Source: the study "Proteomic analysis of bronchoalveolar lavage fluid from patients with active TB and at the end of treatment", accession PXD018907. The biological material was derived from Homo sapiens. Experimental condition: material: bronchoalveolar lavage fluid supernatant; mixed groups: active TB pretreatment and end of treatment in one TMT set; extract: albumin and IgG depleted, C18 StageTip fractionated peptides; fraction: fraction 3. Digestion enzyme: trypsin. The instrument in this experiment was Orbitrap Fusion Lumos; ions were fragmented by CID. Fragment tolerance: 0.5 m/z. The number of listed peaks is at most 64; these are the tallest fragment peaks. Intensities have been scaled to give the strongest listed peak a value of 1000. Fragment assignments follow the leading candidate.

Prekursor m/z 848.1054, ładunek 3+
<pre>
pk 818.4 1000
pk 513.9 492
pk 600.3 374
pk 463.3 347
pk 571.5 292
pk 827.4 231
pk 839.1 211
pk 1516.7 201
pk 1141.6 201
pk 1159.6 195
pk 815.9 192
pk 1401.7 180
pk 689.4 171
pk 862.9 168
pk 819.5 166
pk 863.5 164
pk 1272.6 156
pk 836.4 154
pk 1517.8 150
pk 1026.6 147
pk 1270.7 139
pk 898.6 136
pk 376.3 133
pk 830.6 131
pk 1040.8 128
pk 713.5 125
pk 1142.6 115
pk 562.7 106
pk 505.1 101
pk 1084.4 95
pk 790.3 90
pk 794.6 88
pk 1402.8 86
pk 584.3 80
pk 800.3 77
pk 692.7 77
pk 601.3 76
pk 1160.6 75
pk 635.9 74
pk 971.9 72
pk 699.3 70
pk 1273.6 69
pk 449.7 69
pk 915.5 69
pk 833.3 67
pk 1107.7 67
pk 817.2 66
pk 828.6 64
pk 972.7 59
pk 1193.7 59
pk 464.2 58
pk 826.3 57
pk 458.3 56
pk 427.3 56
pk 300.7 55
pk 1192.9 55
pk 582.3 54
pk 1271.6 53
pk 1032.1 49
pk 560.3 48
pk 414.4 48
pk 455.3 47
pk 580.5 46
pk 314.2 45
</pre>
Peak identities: y1+ +K[+229.1629] at 376.3; y2+ +S at 463.3; y3+ +H at 600.3; y3++ at 300.7; y4+ +L at 713.5; y5+ +N at 827.4; y5++ at 414.4; y6+ +A at 898.6; y8+ +GA at 1026.6; y8++ at 513.9; y9++ +N[+0.9840] at 571.5; y10+ +E at 1270.7; y10++ at 635.9; y14++ at 862.9; y18++ at 1107.7; b3+ +[+229.1629]-VAC[+57.0215] at 560.3; b4+ +E at 689.4; b5+ +E at 818.4; b6++ +P at 458.3; b8+ +PF at 1159.6; b9+ +I at 1272.6; b10+ +E at 1401.7; b11+ +N[+0.9840] at 1516.7; b16++ at 971.9; b17++ +H at 1040.8; b18++ +S at 1084.4; y3-H2O+ at 582.3; b5-H2O+ at 800.3; a5+ at 790.3; y9+ or b8-H2O+ at 1141.6; y2+ M+1 at 464.2; y3+ M+1 at 601.3; b5+ M+1 at 819.5; b8+ M+1 at 1160.6; y10+ M+1 at 1271.6; b9+ M+1 at 1273.6; b10+ M+1 at 1402.8; b11+ M+1 at 1517.8
Interpretation: [+229.1629]-VAC[+57.0215]EEPPFIEN[+0.9840]GAANLHSK[+229.1629] [confident, 99%]
PTMs: a TMT 6/10/11-plex tag on the N-terminus, carbamidomethylation on C3, deamidation on N11 and a TMT 6/10/11-plex tag on K19; Molecular formula: C106[13C]8H178N26[15N]2O35S; Theoretical neutral mass: 2541.2939 Da; Precursor mass error: +0.2 ppm; Cleavages seen: 15 of 18; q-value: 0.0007; Protein: Coagulation factor XIII B chain (F13B, P05160); Residues the ladder does not order: A2-C3, P7-F8, G12-A13